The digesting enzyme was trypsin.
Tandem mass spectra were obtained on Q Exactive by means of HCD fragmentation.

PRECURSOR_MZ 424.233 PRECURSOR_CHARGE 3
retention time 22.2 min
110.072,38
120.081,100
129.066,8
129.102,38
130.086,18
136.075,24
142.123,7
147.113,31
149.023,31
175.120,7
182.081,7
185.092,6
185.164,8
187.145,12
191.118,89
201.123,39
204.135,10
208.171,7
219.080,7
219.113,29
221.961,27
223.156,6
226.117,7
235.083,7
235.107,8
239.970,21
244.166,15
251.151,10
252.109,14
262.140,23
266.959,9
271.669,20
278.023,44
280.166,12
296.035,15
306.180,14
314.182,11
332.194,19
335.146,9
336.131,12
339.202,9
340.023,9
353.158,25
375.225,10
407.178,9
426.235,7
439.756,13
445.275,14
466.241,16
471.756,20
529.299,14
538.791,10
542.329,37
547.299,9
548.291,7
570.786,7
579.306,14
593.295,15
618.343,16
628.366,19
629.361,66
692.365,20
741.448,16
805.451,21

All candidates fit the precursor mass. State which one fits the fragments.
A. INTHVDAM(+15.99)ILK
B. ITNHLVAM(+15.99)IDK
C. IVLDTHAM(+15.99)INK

Candidate B, ITNHLVAM(+15.99)IDK. Matched b and y ions stand at 6 for A, 9 for B and 3 for C.

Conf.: very high, 99%
Ion assignments: imm. H (110.07); y1-H2O (129.10); y1-NH3 (130.09); y1 (147.11); a2 (187.15); y2 (262.14); y3 (375.23); y8-CH4SO²⁺ (439.76); b4 (466.24); y8²⁺ (471.76); y5-CH4SO (529.30); y10-CH4SO²⁺ (547.30); y10-NH3²⁺ (570.79); y10²⁺ (579.31); y5 (593.30); y6-CH4SO (628.37); y6 (692.37); y7-CH4SO (741.45); y7 (805.45)